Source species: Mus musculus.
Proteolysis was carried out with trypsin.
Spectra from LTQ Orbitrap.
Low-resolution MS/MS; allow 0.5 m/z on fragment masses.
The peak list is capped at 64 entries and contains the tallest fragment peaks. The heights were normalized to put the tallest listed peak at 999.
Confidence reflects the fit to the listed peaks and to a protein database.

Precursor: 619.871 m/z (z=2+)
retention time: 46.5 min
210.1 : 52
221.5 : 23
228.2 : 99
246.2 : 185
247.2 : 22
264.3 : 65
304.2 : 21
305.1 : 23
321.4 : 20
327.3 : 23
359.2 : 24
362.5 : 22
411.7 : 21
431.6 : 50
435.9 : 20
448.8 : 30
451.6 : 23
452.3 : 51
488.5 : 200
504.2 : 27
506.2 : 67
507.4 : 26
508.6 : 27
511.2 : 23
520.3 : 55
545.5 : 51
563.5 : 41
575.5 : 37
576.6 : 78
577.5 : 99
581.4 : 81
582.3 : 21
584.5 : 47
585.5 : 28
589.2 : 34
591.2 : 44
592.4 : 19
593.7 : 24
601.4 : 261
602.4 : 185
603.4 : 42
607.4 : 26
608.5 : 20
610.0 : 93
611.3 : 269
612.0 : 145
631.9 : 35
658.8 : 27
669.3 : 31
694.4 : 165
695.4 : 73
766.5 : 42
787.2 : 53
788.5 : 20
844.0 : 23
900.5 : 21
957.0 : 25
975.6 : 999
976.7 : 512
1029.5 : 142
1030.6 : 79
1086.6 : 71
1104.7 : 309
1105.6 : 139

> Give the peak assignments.
975.6 y(9) | 976.7 y(9) 13C | 1104.7 y(10) | 488.5 y(9)++ | 246.2 b(2)-H2O | 694.4 y(6) | 1029.5 b(9) | 1105.6 y(10) 13C | 581.4 y(5) | 1030.6 b(9) 13C | 695.4 y(6) 13C | 264.3 b(2) | 210.1 y(2) | 452.3 y(4) | 545.5 b(5) | 900.5 b(8) | 582.3 y(5) 13C

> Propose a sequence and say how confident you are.
K[+6.0201]EPALLELEGK[+6.0201]
Confidence in the match: very high, 99%

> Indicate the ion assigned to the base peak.
The peak at m/z 975.6 is y(9): the last 9 residues (PALLELEGK), charge 1+.

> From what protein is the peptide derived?
Adenylyl cyclase-associated protein 1 (Cap1, P40124), residues 316 to 326.

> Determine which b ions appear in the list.
b2, b5, b8 and b9.